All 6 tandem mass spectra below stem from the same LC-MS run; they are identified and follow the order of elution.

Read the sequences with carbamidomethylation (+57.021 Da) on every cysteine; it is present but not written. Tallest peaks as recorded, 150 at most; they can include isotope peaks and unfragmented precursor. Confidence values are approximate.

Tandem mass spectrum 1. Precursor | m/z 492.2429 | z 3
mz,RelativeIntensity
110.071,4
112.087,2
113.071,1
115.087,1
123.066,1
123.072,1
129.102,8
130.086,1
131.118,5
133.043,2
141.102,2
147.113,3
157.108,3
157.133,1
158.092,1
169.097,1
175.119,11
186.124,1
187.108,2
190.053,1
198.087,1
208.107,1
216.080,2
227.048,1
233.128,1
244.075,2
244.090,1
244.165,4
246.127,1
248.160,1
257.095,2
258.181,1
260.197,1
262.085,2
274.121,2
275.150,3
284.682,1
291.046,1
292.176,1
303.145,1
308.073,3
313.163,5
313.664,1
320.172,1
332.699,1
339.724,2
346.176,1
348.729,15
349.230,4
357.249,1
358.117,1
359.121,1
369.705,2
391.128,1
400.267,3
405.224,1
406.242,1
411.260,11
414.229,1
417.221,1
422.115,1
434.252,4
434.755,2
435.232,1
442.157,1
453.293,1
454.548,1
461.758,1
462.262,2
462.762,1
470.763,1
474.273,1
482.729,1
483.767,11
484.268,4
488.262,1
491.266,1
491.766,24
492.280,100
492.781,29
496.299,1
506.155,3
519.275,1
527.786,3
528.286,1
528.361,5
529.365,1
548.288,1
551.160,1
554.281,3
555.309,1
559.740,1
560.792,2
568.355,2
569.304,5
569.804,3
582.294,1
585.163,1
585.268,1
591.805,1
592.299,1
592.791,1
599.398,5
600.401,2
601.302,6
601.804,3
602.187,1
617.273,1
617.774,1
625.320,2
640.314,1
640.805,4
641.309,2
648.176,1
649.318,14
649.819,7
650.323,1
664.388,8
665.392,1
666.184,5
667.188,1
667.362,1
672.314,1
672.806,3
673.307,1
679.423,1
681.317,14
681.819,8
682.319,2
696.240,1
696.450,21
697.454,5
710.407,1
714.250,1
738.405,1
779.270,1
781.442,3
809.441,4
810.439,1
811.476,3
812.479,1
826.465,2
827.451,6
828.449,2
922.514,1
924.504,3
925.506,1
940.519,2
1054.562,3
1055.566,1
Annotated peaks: y1 +K 147.113; y2 +P 244.165; y3 +R 400.267; y4 +K 528.361; y5 +A 599.398; y6 +P 696.450; y6^2 348.729; y7 +D 811.476; y7^2 406.242; y8 +E 940.519; y8^2 470.763; y9 +N 1054.562; y9^2 527.786; y10^2 +M(+15.99) 601.302; y11^2 +C 681.317; y11^3 454.548; b2 +IC 274.121; b6 779.270; y1-H2O 129.102; y1-NH3 130.086; y6-NH3 679.423; y8-H2O 922.514; y8-H2O^2 461.758; y9-NH3^2 519.275; y10-CH4SO^2 569.304; y10-H2O^2 592.299; y10-NH3^2 592.791; y11-CH4SO^2 649.318; y11-H2O^2 672.314; y11-NH3^2 672.806; a2 246.127; internal NED 359.121; internal M(+15.99)NE 391.128; internal CM(+15.99)N 422.115; internal PAKR 453.293; internal M(+15.99)NED 506.155; internal CM(+15.99)NE 551.160; imm(R-NH3) 112.087; imm(C(cam)) 133.043; y6^2 iso1 349.230; y9^2 iso1 528.286; y4 iso1 529.365; y10-CH4SO^2 iso1 569.804; y5 iso1 600.401; y10^2 iso1 601.804; y11-CH4SO^2 iso1 649.819; y11-CH4SO^2 iso2 650.323; y11-NH3^2 iso1 673.307; y11^2 iso1 681.819; y11^2 iso2 682.319; y6 iso1 697.454; y7 iso1 812.479; y9 iso1 1055.566
Proposed peptide: ICM(+15.99)NEDPAKRPK
Posterior probability: 99%
Mods: oxidation on M3 | Error: +0.0 ppm | Intensity explained: 35% | Bond coverage: 11 of 11
Probably mixed in: RYPAHLAR (2+), giving y1 175.119; b2 320.172; b3 417.221; b4 488.262; y4 496.299; b5 625.320; y6 664.388; b6 738.405; b7 809.441; y7 827.451

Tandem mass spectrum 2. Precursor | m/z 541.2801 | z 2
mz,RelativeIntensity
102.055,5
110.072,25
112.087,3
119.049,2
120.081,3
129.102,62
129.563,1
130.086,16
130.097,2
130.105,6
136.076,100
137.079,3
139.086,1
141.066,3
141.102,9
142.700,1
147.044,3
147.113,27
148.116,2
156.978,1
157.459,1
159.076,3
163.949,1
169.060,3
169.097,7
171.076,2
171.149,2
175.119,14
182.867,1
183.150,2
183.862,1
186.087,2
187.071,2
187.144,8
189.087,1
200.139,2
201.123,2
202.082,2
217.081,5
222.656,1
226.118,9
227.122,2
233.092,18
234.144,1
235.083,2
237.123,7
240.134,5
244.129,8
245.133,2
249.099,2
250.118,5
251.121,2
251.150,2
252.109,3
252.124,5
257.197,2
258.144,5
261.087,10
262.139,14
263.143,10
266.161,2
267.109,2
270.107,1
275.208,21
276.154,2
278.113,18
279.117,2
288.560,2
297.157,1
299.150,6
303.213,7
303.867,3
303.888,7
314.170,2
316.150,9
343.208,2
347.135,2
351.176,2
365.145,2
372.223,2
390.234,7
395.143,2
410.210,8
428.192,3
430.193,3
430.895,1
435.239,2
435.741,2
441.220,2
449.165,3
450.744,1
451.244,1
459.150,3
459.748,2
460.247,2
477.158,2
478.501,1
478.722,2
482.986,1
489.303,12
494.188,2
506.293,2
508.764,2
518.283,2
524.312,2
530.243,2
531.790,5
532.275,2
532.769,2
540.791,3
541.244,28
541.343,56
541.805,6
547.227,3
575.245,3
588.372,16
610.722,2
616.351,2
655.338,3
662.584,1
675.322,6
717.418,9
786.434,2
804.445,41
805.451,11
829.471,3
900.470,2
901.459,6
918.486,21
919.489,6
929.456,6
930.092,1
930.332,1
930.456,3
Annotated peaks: y1 +K 147.113; y2 +K 275.208; y3 +D 390.234; y4 +V 489.303; y5 +V 588.372; y6 +E 717.418; y7 +S 804.445; y8 +N 918.486; y8^2 459.748; b2 +YN 278.113; b3 +S 365.145; b4 +E 494.188; y1-H2O 129.102; y1-NH3 130.086; y2-H2O 257.197; y3-H2O 372.223; y7-H2O 786.434; y8-H2O 900.470; y8-NH3 901.459; y8-H2O^2 450.744; b2-NH3 261.087; b3-H2O 347.135; b4-NH3 477.158; b5-H2O 575.245; a2 250.118; precursor-H2O^2 532.275; precursor-NH3^2 532.769; internal SE-CO 189.087; internal NS 202.082; internal SE 217.081; internal DK 244.129; internal VVD 314.170; internal SEV 316.150; internal NSEV 430.193; imm(E) 102.055; imm(Y) 136.076; imm(Y) iso1 137.079; y1 iso1 148.116; internal DK iso1 245.133; b2 iso1 279.117; y8-H2O^2 iso1 451.244; y8^2 iso1 460.247; y7 iso1 805.451; y8 iso1 919.489
Proposed peptide: YNSEVVDKK
Posterior probability: 99%
Mods: none | Error: +0.5 ppm | Intensity explained: 53% | Bond coverage: 8 of 8

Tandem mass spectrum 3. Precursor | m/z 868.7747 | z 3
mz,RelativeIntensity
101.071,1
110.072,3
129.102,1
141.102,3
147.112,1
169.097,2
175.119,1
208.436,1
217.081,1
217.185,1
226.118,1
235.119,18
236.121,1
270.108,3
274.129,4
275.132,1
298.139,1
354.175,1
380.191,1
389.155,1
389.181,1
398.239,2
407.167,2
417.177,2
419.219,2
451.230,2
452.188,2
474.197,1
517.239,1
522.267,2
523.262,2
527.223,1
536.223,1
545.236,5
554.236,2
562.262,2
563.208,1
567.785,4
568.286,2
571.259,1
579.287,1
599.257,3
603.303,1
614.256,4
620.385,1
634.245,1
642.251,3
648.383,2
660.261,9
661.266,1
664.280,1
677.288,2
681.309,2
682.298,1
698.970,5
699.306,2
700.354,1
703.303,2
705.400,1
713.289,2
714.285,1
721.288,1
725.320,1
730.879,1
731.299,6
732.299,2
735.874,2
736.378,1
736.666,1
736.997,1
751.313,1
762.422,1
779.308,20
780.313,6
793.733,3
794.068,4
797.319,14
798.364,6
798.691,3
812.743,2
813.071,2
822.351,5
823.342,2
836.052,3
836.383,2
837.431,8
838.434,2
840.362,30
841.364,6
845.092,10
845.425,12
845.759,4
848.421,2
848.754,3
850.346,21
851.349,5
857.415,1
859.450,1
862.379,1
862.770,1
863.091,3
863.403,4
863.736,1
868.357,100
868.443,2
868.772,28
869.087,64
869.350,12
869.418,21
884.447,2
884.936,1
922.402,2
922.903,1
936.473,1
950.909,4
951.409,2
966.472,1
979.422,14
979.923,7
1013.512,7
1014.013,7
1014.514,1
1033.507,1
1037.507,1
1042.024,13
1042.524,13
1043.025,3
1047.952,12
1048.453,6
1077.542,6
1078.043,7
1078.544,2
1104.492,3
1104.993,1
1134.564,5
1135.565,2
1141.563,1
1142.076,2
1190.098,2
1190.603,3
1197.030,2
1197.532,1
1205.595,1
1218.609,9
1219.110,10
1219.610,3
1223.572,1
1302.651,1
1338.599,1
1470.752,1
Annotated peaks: y1 +R 175.119; y7 837.431; y7^2 419.219; y8 +E 966.472; y9 +A 1037.507; y10 +P 1134.564; y10^2 567.785; y11 +A 1205.595; y11^2 603.303; y18^2 936.473; y20^2 +PG 1013.512; y21^2 +G 1042.024; y22^2 +A 1077.542; y23^2 +Q 1141.563; y24^2 +P 1190.098; y24^3 793.733; y25^2 +G 1218.609; y25^3 812.743; y26^3 +P 845.092; b2 +AP 169.097; b3 +G 226.118; b5 +PQ 451.230; b6 +A 522.267; b7 +G 579.287; b16^2 700.354; b17 +A 1470.752; b17^2 735.874; b20^2 +PAE 884.447; y21-NH3^2 1033.507; b7-NH3 562.262; a2 141.102; precursor-H2O^3 862.770; precursor-NH3^3 863.091; precursor^3 868.772; precursor^2 1302.651; internal PAE 298.139; internal GPQA 354.175; internal PGPQ 380.191; imm(Q) 101.071; imm(H) 110.072; y10^2 iso1 568.286; b17^2 iso1 736.378; y24^3 iso1 794.068; y25^3 iso1 813.071; y7 iso1 838.434; y26^3 iso1 845.425; y26^3 iso2 845.759; y20^2 iso1 1014.013; y20^2 iso2 1014.514; y21^2 iso1 1042.524; y21^2 iso2 1043.025; y22^2 iso1 1078.043; y22^2 iso2 1078.544; y10 iso1 1135.565; y24^2 iso1 1190.603; y25^2 iso1 1219.110; y25^2 iso2 1219.610
Proposed peptide: APGPQAGPGPGVRDAAAPAEPQAQHTR
Posterior probability: 99%
Mods: none | Error: +2.7 ppm | Intensity explained: 30% | Bond coverage: 14 of 26

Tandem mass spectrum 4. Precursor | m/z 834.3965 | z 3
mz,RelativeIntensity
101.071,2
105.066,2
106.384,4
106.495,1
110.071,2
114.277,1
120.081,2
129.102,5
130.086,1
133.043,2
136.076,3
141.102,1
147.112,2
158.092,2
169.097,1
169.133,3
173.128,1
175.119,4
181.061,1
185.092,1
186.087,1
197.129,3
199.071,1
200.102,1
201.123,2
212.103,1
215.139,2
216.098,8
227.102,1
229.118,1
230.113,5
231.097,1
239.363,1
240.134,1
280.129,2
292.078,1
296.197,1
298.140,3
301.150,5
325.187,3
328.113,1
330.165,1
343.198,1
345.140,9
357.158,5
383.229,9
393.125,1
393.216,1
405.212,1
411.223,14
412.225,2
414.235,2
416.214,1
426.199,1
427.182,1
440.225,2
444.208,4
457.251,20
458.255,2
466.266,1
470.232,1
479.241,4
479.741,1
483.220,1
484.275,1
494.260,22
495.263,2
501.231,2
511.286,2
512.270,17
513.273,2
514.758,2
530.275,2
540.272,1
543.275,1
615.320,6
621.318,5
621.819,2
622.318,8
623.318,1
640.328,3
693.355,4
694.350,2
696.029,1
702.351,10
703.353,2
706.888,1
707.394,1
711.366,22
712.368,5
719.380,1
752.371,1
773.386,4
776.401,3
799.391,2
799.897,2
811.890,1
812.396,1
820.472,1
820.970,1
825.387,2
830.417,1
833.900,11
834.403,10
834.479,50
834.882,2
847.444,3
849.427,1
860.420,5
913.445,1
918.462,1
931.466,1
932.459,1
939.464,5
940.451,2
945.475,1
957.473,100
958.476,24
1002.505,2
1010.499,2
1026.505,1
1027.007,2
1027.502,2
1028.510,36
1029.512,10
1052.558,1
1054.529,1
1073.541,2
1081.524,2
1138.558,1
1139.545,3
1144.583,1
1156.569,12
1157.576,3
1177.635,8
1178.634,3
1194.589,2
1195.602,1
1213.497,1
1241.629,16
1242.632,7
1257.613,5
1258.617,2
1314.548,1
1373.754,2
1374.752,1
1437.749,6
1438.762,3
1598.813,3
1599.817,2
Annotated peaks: y1 +K 147.112; y3 +M(+15.99)V 393.216; y4 +H 530.275; y7 +SNV 830.417; y8 +T 931.466; y9 +A 1002.505; y10 +A 1073.541; y11 +A 1144.583; y12 +P 1241.629; y12^2 621.318; y14 +PV 1437.749; y14^2 719.380; y15^2 +C 799.391; b2 +SQ 216.098; b3 +E 345.140; b4 +V 444.208; b5 +V 543.275; y1-H2O 129.102; y1-NH3 130.086; y12-CH4SO 1177.635; y14-CH4SO 1373.754; b2-NH3 199.071; b3-NH3 328.113; b4-H2O 426.199; b4-NH3 427.182; a4 416.214; precursor^3 834.403; imm(Q) 101.071; imm(H) 110.071; imm(C(cam)) 133.043; y12^2 iso1 621.819; y15^2 iso1 799.897; y12-CH4SO iso1 1178.634; y12 iso1 1242.632; y14-CH4SO iso1 1374.752; y14 iso1 1438.762
Proposed peptide: SQEVVETMCPVPAAATSNVHM(+15.99)VK
Posterior probability: 90%
Mods: oxidation on M21 | Error: -3.3 ppm | Intensity explained: 17% | Bond coverage: 15 of 22

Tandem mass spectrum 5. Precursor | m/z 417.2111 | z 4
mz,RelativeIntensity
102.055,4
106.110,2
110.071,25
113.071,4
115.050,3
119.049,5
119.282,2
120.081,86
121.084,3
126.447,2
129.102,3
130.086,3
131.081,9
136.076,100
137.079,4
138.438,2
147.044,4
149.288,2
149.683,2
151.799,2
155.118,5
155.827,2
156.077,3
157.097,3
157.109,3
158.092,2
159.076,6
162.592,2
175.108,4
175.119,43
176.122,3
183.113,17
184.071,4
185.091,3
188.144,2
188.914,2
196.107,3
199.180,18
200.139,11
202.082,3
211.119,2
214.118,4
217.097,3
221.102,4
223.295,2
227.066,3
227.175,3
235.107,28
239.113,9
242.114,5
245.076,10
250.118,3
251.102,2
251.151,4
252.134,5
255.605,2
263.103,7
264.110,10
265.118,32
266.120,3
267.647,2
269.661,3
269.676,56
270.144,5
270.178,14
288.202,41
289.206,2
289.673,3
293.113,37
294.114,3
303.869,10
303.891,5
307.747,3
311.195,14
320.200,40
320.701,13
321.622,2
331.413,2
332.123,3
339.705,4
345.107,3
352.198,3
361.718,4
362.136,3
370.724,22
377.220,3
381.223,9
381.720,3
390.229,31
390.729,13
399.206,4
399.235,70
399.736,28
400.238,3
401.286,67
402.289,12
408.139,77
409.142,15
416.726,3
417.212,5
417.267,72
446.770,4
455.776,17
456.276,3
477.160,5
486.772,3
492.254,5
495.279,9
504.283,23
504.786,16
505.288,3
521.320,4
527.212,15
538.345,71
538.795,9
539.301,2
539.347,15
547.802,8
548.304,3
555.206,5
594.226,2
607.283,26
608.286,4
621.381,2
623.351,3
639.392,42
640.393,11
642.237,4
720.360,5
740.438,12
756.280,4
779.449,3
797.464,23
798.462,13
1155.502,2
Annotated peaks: y1 +R 175.119; y2 +L 288.202; y3 +L 401.286; y4 +H 538.345; y4^2 269.676; y5 +T 639.392; y5^2 320.200; y6 +T 740.438; y6^2 370.724; y7 +G 797.464; y7^2 399.235; y8^2 +L 455.776; b2 +YE 293.113; b3 +D 408.139; b4 +F 555.206; b5 +S 642.237; b6 +N 756.280; y1-H2O 157.109; y1-NH3 158.092; y4-NH3 521.320; y5-H2O 621.381; y5-H2O^2 311.195; y6-H2O^2 361.718; y7-H2O 779.449; y7-H2O^2 390.229; y8-H2O^2 446.770; y9-NH3^2 504.283; y10-NH3^2 547.802; a2 265.118; a4 527.212; precursor^4 417.212; internal GT-CO 131.081; internal GT 159.076; internal SN-H2O 184.071; internal LL-CO 199.180; internal SN 202.082; internal TH-CO 211.119; internal FS-H2O 217.097; internal TH-H2O 221.102; internal ED-H2O 227.066; internal LL 227.175; internal FS 235.107; internal TH 239.113; internal ED 245.076; internal HL 251.151; internal DF 263.103; internal THL 352.198; imm(E) 102.055; imm(H) 110.071; imm(F) 120.081; imm(Y) 136.076; imm(F) iso1 121.084; imm(Y) iso1 137.079; y1 iso1 176.122; a2 iso1 266.120; y4^2 iso1 270.178; y2 iso1 289.206; b2 iso1 294.114; y5^2 iso1 320.701; y7-H2O^2 iso1 390.729; y7^2 iso1 399.736; y7^2 iso2 400.238; y3 iso1 402.289; b3 iso1 409.142; y8^2 iso1 456.276; y9-NH3^2 iso1 504.786; y9-NH3^2 iso2 505.288; y4 iso1 539.347; y10-NH3^2 iso1 548.304; y5 iso1 640.393; y7 iso1 798.462
Proposed peptide: YEDFSNLGTTHLLR
Posterior probability: 99%
Mods: none | Error: -0.3 ppm | Intensity explained: 79% | Bond coverage: 12 of 13

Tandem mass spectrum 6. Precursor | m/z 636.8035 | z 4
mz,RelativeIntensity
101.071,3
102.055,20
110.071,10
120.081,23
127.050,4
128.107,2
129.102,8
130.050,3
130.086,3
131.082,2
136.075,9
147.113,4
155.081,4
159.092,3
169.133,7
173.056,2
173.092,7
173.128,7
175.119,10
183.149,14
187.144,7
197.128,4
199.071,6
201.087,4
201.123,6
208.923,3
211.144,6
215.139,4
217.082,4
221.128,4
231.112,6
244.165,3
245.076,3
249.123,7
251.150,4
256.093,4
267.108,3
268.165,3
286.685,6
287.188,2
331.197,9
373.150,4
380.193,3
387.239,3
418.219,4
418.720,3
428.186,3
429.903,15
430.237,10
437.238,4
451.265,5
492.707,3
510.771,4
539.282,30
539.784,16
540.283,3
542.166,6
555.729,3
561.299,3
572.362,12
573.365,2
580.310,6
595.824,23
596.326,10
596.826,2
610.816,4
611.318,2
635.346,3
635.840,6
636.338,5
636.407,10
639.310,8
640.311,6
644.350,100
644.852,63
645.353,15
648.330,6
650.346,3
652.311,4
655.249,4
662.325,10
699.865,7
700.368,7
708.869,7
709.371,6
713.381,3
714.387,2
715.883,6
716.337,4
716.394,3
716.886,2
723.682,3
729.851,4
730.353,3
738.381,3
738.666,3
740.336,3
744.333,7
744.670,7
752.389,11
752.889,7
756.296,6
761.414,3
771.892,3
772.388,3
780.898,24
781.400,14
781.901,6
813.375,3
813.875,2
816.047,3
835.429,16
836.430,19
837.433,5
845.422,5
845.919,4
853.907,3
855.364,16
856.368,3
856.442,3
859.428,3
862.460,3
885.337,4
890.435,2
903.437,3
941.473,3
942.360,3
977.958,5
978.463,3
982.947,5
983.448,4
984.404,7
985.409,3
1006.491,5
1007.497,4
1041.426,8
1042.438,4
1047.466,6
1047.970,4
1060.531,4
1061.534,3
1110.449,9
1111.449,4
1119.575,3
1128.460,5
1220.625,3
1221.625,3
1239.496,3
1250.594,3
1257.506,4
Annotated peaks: y1 +R 175.119; y3^3 +GR 130.086; y5 +AL 572.362; y5^2 286.685; y7^2 +WD 437.238; y8^2 +F 510.771; y9^2 +G 539.282; y10^2 +L 595.824; y11^2 +P 644.350; y11^3 429.903; y12^2 +E 708.869; y13^2 +S 752.389; y14^2 +G 780.898; y15^2 +E 845.422; y17^2 +CD 982.947; y18^2 +E 1047.466; y19^3 +H 744.333; b2 +VT 201.123; b4 +IH 451.265; b5 +E 580.310; b6 +C 740.336; b7 +D 855.364; b7^2 428.186; b8 +E 984.404; b8^2 492.707; b9 +G 1041.426; b10 +S 1128.460; b11 +E 1257.506; y7-NH3 856.442; y9-NH3 1060.531; y12-H2O^2 699.865; y14-H2O^2 771.892; b10-H2O 1110.449; b10-H2O^2 555.729; b11-H2O 1239.496; a2 173.128; internal PL-CO 183.149; internal TI-CO 187.144; internal TI-H2O 197.128; internal SE-H2O 199.071; internal PL 211.144; internal TI 215.139; internal SE 217.082; internal DE 245.076; internal IH 251.150; internal HE 267.108; internal PLG 268.165; internal WDA 373.150; internal IHE 380.193; internal HECD 542.166; internal PLGFWD 716.337; imm(E) 102.055; imm(H) 110.071; imm(F) 120.081; imm(W) 159.092; y5^2 iso1 287.188; y11^3 iso1 430.237; y9^2 iso1 539.784; y9^2 iso2 540.283; y5 iso1 573.365; y10^2 iso1 596.326; y10^2 iso2 596.826; y11^2 iso1 644.852; y11^2 iso2 645.353; y12-H2O^2 iso1 700.368; y12^2 iso1 709.371; y19^3 iso1 744.670; y13^2 iso1 752.889; y14-H2O^2 iso1 772.388; y14^2 iso1 781.400; y14^2 iso2 781.901; y15^2 iso1 845.919; b7 iso1 856.368; y17^2 iso1 983.448; b8 iso1 985.409; b9 iso1 1042.438; y18^2 iso1 1047.970; y9-NH3 iso1 1061.534; b10-H2O iso1 1111.449
Proposed peptide: VTIHECDEGSEPLGFWDALGRR
Posterior probability: 99%
Mods: only the fixed ones | Error: -0.6 ppm | Intensity explained: 70% | Bond coverage: 17 of 21

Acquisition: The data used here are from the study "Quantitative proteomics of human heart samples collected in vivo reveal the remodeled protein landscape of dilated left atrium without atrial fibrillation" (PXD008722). Sampled organism(s): Homo sapiens. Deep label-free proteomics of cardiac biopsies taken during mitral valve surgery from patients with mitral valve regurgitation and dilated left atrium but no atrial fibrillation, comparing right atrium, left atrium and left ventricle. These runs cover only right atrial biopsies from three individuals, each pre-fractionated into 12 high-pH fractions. Sample conditions: material: right atrium biopsy; clinical group: mitral valve regurgitation; fraction: 9. Proteins were subjected to digestion with trypsin. How were the spectra acquired? On Q Exactive, using HCD.